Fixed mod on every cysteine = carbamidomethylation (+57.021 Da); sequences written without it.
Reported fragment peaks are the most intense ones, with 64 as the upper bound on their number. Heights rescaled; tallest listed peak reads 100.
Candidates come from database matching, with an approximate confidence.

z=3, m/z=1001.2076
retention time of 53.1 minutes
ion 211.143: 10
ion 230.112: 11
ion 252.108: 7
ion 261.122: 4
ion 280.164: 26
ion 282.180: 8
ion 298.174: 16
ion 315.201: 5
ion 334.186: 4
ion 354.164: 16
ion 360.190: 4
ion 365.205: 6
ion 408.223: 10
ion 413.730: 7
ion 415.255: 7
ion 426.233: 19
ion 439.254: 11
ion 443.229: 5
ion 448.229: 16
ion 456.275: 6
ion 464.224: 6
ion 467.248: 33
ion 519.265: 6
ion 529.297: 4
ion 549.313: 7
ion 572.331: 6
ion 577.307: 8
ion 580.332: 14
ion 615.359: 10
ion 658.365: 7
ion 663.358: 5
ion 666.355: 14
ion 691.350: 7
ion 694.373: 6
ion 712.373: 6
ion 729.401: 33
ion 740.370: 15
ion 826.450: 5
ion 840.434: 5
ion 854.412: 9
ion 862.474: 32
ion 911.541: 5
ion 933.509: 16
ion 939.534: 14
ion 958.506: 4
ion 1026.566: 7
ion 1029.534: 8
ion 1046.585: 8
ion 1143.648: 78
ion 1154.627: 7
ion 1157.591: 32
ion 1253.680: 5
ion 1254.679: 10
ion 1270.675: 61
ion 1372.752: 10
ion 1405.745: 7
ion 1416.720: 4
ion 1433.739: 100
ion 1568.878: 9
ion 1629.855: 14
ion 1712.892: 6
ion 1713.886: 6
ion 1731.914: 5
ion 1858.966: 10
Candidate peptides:
1. [Gln->pyro-Glu]-QELLLNPTHQIYPVTQPLAPVHNPISV (prob. 0.99)
Molecular formula: C139H217N35O39
Bond coverage: 15 of 26
From protein: Beta-casein (CSN2, P05814)
Precursor neutral mass: 3000.601 Da
Assignments:
ion 211.143: 10 PL internal
ion 230.112: 11 TQ internal
ion 252.108: 7 HN internal
ion 261.122: 4 YP internal
ion 280.164: 26 PVT-18 internal
ion 282.180: 8 PLA internal
ion 298.174: 16 PVT internal
ion 315.201: 5 unknown
ion 334.186: 4 PVH internal
ion 354.164: 16 b3
ion 360.190: 4 YPV internal
ion 365.205: 6 unknown
ion 408.223: 10 unknown
ion 413.730: 7 unknown
ion 415.255: 7 y4
ion 426.233: 19 LNPT internal
ion 439.254: 11 a4
ion 443.229: 5 unknown
ion 448.229: 16 PVHN internal
ion 456.275: 6 unknown
ion 464.224: 6 PTHQ internal
ion 467.248: 33 b4
ion 519.265: 6 unknown
ion 529.297: 4 y5
ion 549.313: 7 unknown
ion 572.331: 6 y11(2+)
ion 577.307: 8 PTHQI internal
ion 580.332: 14 b5
ion 615.359: 10 PLAPVH internal
ion 658.365: 7 PVHNPI internal
ion 663.358: 5 unknown
ion 666.355: 14 y6
ion 691.350: 7 unknown
ion 694.373: 6 b6
ion 712.373: 6 unknown
ion 729.401: 33 unknown
ion 740.370: 15 PTHQIY internal
ion 826.450: 5 unknown
ion 840.434: 5 unknown
ion 854.412: 9 unknown
ion 862.474: 32 y8
ion 911.541: 5 unknown
ion 933.509: 16 y9
ion 939.534: 14 unknown
ion 958.506: 4 unknown
ion 1026.566: 7 unknown
ion 1029.534: 8 b9
ion 1046.585: 8 unknown
ion 1143.648: 78 y11
ion 1154.627: 7 y21(2+)
ion 1157.591: 32 b10
ion 1253.680: 5 unknown
ion 1254.679: 10 y12-17
ion 1270.675: 61 b11
ion 1372.752: 10 y13
ion 1405.745: 7 a12
ion 1416.720: 4 b12-17
ion 1433.739: 100 b12
ion 1568.878: 9 y15
ion 1629.855: 14 b14
ion 1712.892: 6 b15-18
ion 1713.886: 6 b15-17
ion 1731.914: 5 unknown
ion 1858.966: 10 b16

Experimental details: The sample comes from Homo sapiens. The sample: material: breast milk. Peptides were fragmented with HCD.